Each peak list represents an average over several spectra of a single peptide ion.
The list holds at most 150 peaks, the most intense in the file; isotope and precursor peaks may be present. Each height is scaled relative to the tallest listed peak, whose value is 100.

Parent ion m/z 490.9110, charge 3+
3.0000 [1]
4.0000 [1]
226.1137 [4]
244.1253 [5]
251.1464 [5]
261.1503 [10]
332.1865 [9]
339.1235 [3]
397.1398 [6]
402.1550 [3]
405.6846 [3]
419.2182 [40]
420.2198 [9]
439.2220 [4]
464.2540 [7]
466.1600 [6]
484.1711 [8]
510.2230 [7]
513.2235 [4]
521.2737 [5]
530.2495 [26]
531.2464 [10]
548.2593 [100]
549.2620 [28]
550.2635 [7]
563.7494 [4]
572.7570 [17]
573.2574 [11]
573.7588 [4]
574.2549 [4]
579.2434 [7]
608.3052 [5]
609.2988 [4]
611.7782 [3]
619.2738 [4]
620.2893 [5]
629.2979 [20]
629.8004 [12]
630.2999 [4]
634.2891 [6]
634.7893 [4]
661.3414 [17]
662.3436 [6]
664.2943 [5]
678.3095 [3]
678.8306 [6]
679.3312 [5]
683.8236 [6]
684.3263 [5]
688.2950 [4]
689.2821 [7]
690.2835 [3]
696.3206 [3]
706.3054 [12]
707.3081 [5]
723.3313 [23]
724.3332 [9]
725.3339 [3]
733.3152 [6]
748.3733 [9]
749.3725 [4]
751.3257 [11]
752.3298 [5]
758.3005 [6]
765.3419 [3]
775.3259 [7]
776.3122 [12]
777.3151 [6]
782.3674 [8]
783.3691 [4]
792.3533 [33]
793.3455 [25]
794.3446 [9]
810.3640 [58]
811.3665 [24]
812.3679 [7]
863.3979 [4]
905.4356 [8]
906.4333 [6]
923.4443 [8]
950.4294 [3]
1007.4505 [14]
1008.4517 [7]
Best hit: NVIHGSDSIESANK
Chance of being right: 99%
Modifications: none
Formula: C60H99N19O24
Theoretical neutral mass: 1469.7110 Da
Bonds covered: 12 of 13
Organism: Zea mays
Annotated peaks: 548.2593: y5; 810.3640: b8; 419.2182: y4; 792.3533: b8-H2O; 549.2620: y5 M+1; 530.2495: y5-H2O; 793.3455: b8-H2O M+1; 811.3665: b8 M+1; 723.3313: b7; 629.2979: y12^2+; 572.7570: y11^2+; 661.3414: y6; 1007.4505: y10; 706.3054: b7-NH3; 629.8004: y12^2+ M+1; 573.2574: y11^2+ M+1; 531.2464: y5-H2O M+1; 261.1503: y2; 724.3332: b7 M+1; 794.3446: b8-H2O M+2; 748.3733: y7; 332.1865: y3; 420.2198: y4 M+1; 905.4356: b9-H2O; 923.4443: b9; 782.3674: a8; 1008.4517: y10 M+1; 550.2635: y5 M+2; 812.3679: b8 M+2; 464.2540: b4; 397.1398: int HGSD; 678.8306: y13^2+; 906.4333: b9-H2O M+1; 662.3436: y6 M+1; 707.3081: b7-NH3 M+1; 620.2893: y12-H2O^2+; 679.3312: y13^2+ M+1; 251.1464: int IH; 244.1253: y2-NH3; 521.2737: b5; 608.3052: b6; 630.2999: y12^2+ M+2; 749.3725: y7 M+1; 574.2549: y11^2+ M+3; 783.3691: a8 M+1; 573.7588: y11^2+ M+2; 863.3979: y8; 563.7494: y11-H2O^2+; 405.6846: b8^2+; 950.4294: y9; 402.1550: int ESAN; 725.3339: b7 M+2

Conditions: Species: Zea mays. Dissociation method: CID.